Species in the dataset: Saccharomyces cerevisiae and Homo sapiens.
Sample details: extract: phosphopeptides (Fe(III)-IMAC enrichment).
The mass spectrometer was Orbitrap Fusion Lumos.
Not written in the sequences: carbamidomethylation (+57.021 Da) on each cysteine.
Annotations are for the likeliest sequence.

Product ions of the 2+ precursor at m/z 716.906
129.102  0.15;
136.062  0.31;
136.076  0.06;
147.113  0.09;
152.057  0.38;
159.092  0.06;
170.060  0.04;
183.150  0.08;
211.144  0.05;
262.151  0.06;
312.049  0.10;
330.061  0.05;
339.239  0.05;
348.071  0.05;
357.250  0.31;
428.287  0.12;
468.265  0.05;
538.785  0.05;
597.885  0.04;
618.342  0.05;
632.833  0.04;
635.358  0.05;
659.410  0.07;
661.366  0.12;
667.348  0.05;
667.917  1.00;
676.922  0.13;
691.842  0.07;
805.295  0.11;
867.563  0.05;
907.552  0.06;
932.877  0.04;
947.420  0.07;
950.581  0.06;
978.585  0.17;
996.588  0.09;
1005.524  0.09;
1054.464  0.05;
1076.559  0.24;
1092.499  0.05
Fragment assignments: -
Proposed peptides: no reliable match